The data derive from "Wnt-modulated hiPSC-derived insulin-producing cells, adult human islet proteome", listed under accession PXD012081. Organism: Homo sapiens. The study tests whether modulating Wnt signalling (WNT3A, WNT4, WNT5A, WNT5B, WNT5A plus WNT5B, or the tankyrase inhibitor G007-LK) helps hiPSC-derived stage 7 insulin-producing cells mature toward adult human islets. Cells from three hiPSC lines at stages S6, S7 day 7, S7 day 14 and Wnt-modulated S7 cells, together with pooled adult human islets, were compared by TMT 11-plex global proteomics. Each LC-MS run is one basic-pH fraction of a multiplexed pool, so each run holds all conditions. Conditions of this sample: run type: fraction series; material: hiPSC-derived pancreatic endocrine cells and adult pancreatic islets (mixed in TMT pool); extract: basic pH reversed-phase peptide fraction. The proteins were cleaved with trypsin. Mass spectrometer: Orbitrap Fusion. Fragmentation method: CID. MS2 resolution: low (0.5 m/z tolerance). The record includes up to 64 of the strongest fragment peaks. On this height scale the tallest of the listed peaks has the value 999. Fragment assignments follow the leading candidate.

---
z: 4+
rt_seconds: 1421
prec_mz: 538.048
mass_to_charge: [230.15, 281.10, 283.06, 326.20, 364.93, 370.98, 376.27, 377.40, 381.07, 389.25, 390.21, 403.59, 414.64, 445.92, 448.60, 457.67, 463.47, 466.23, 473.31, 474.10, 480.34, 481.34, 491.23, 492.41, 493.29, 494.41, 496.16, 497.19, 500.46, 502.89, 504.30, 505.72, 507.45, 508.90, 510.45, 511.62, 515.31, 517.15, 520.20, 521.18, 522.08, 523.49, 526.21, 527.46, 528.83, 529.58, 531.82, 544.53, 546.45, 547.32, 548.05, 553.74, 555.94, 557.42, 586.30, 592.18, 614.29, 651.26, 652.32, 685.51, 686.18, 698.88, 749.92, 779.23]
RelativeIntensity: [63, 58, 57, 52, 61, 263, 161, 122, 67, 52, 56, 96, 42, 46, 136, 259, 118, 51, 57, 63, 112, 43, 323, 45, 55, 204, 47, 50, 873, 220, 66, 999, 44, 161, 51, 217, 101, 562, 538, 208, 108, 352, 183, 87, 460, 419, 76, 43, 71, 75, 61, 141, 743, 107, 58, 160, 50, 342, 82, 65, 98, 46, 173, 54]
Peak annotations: 376.27 is y1+ +K[TMT6plex] | 491.23 is y2+ +D | 651.26 is y3+ +C[Carbamidomethyl] | 779.23 is y4+ +Q | 520.20 is y6++ +PY | 698.88 is y7++ +K[TMT6plex] | 557.42 is y10+++ +SGE | 480.34 is b2+ +[TMT6plex]-LH | 555.94 is b6++ | 370.98 is b6+++ | 686.18 is b8++ +PY | 457.67 is b8+++ | 749.92 is b9++ +Q | 500.46 is b9+++ | 553.74 is b10+++ +C[Carbamidomethyl] | 592.18 is b11+++ +D | 473.31 is y2-H2O+ | 481.34 is b2+ iso1 | 492.41 is y2+ iso1 | 652.32 is y3+ iso1
First choice: [TMT6plex]-LHSGEK[TMT6plex]PYQC[Carbamidomethyl]DK[TMT6plex]
Confidence: confident, 99%
Modifications: a TMT 6/10/11-plex tag on the N-terminus, a TMT 6/10/11-plex tag on K6, carbamidomethylation on C10 and a TMT 6/10/11-plex tag on K12; Chemical formula: C86[13C]12H156N21[15N]3O27S; Cleavages seen: 7 of 11; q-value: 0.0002; Measured neutral mass: 2148.163 Da